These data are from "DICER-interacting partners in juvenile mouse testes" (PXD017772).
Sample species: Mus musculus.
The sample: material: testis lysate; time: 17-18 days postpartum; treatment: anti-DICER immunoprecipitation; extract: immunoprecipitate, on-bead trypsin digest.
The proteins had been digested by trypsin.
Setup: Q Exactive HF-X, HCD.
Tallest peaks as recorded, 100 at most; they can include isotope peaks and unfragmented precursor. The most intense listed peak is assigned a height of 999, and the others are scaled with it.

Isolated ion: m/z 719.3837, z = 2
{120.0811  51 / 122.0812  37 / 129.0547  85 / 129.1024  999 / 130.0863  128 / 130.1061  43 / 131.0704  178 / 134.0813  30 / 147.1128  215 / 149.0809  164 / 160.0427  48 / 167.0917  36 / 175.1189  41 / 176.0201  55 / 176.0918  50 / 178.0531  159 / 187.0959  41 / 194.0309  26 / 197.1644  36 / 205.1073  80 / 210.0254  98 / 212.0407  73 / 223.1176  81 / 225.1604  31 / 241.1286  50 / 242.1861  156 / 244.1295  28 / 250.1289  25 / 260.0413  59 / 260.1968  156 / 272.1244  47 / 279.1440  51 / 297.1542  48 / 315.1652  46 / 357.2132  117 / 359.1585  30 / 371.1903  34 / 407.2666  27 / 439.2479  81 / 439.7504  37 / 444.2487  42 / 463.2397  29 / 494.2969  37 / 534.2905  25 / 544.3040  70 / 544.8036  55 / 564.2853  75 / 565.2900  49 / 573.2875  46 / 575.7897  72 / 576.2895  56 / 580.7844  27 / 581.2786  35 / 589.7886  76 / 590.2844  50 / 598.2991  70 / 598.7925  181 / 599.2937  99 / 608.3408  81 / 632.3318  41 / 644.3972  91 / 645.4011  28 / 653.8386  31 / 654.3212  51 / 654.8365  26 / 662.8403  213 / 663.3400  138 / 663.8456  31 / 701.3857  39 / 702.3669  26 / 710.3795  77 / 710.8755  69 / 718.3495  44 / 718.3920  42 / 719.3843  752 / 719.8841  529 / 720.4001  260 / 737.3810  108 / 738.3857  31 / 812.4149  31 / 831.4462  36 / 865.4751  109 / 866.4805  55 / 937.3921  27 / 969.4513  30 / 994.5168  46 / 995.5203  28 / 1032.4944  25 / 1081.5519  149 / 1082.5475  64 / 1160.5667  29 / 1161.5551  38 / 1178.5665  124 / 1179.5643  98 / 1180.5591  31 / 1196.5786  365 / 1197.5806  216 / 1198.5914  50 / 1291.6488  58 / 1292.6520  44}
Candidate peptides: {"LKDSEKENSFLK": 0.99}
Modifications: none; Molecular formula: C63H104N16O22; Theoretical neutral mass: 1436.7511 Da; Bonds covered: 11 of 11; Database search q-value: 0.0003; Source protein: 5-azacytidine-induced protein 2 (Azi2, Q9QYP6); Residues: 52-63; Species: Mus musculus; Observed mass: 1436.753 Da; Order not shown by the fragments: none
Peak identities: [(120.0811, "Imm-F"), (129.1024, "y1-H2O"), (130.0863, "y1-NH3"), (130.1061, "y1-H2O iso1"), (147.1128, "y1"), (225.1604, "b2-NH3"), (242.1861, "b2"), (244.1295, "int. KD"), (260.1968, "y2"), (357.2132, "b3"), (407.2666, "y3"), (444.2487, "b4"), (494.2969, "y4"), (573.2875, "b5"), (580.7844, "b10-H2O 2+"), (581.2786, "b10-NH3 2+"), (589.7886, "b10 2+"), (598.7925, "y10 2+"), (599.2937, "y10 2+ iso1"), (608.3408, "y5"), (653.8386, "y11-H2O 2+"), (654.3212, "y11-NH3 2+"), (662.8403, "y11 2+"), (663.3400, "y11 2+ iso1"), (663.8456, "y11 2+ iso2"), (701.3857, "b6"), (710.3795, "prec-H2O 2+"), (710.8755, "prec-H2O 2+ iso1"), (719.3843, "prec 2+"), (719.8841, "prec 2+ iso1"), (737.3810, "y6"), (738.3857, "y6 iso1"), (812.4149, "b7-H2O"), (865.4751, "y7"), (866.4805, "y7 iso1"), (994.5168, "y8"), (995.5203, "y8 iso1"), (1081.5519, "y9"), (1082.5475, "y9 iso1"), (1160.5667, "b10-H2O"), (1178.5665, "b10"), (1179.5643, "b10 iso1"), (1180.5591, "b10 iso2"), (1196.5786, "y10"), (1197.5806, "y10 iso1"), (1198.5914, "y10 iso2"), (1291.6488, "b11"), (1292.6520, "b11 iso1")]